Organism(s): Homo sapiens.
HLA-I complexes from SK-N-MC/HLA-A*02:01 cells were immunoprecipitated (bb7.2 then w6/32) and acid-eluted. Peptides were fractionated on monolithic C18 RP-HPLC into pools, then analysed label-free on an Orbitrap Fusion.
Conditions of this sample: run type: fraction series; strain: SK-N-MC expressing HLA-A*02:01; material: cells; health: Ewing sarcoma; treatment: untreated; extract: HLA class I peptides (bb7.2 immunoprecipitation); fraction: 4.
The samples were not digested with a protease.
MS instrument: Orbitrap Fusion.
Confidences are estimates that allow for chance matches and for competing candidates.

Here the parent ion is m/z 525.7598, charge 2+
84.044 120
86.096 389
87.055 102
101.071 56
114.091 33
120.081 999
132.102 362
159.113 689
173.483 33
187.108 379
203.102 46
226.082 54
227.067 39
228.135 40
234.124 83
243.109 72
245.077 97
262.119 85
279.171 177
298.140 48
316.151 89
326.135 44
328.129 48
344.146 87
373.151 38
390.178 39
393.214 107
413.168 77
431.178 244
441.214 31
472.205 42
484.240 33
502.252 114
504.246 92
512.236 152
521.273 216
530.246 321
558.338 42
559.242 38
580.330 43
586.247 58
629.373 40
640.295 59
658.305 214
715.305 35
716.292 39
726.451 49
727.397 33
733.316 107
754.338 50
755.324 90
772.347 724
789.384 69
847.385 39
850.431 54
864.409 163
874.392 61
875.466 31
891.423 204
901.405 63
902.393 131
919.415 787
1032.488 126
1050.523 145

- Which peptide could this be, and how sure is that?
  1) SVEDVQNFL	high

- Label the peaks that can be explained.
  [(132.102, "y1"), (279.171, "y2"), (393.214, "y3"), (521.273, "y4"), (864.409, "y7"), (187.108, "b2"), (316.151, "b3"), (431.178, "b4"), (530.246, "b5"), (658.305, "b6"), (772.347, "b7"), (919.415, "b8"), (114.091, "y1-H2O"), (504.246, "y4-NH3"), (847.385, "y7-NH3"), (298.140, "b3-H2O"), (413.168, "b4-H2O"), (512.236, "b5-H2O"), (640.295, "b6-H2O"), (754.338, "b7-H2O"), (755.324, "b7-NH3"), (901.405, "b8-H2O"), (902.393, "b8-NH3"), (159.113, "a2"), (502.252, "a5"), (891.423, "a8"), (227.067, "int(ED-H2O)"), (228.135, "int(VQ)"), (234.124, "int(NF-CO)"), (243.109, "int(QN)"), (245.077, "int(ED)"), (262.119, "int(NF)"), (326.135, "int(VED-H2O)"), (344.146, "int(VED)"), (390.178, "int(QNF)"), (472.205, "int(EDVQ)"), (84.044, "Imm-E-H2O"), (86.096, "Imm-L/I"), (87.055, "Imm-N"), (101.071, "Imm-Q"), (120.081, "Imm-F")]

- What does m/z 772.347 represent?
  m/z 772.347 represents b7, namely the first 7 residues (SVEDVQN), charge 1+.

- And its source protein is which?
  Heterogeneous nuclear ribonucleoprotein F (HNRNPF, P52597), residues 23 to 31.